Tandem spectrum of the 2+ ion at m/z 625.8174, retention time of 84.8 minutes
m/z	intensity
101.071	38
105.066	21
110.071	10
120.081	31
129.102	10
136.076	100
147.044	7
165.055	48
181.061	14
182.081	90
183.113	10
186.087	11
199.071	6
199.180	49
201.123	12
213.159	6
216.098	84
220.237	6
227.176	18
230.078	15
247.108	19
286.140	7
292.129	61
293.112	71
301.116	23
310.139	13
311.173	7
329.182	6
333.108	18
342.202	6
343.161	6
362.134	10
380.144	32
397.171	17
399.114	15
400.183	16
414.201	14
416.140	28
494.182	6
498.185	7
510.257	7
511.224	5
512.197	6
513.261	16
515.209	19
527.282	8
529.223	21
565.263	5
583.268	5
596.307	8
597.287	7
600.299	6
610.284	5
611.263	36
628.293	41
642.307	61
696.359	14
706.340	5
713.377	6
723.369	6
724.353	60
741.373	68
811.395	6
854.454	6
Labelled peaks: imm Y (136.08); y1 (182.08); int(SQ) (216.10); y2-NH3 (293.11); b7 (741.37); b6 (642.31); y2-H2O (292.13); y6 (724.35); a2 (199.18); imm Q (101.07); y3-NH3 (380.14); int(DNAD) (416.14); int(DNA) (301.12); b2 (227.18); y3 (397.17); int(NADV) (400.18); int(DN) (230.08); int(LDNA) (414.20); y2 (310.14); int(LS) (201.12); int(NA) (186.09); int(LS-H2O) (183.11); b5 (527.28); int(ADV) (286.14); int(LSQ-H2O) (311.17); y4 (510.26); int(VL) (213.16); a7 (713.38); b7-H2O (723.37); int(LDN) (343.16); int(LSQ) (329.18); b3 (342.20); b8 (854.45); y6-H2O (706.34)
Possible peptides:
#1 ILDNADVLSQY 0.99
Modifications: none | Formula: C55H87N13O20 | Calculated mass: 1249.6190 Da | Intensity explained: 69% | Bonds covered: 8 of 10 | Protein match: Protein mono-ADP-ribosyltransferase PARP4 (PARP4, Q9UKK3) | Protein positions: 49-59 | Taxon: Homo sapiens | Precursor neutral mass: 1249.620 Da

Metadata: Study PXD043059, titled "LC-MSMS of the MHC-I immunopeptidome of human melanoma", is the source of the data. The sample is from Homo sapiens. Sample conditions: extract: MHC class I immunoprecipitated peptides. Note that the peptides were measured with no protease digestion. Mass spectrometer used: orbitrap.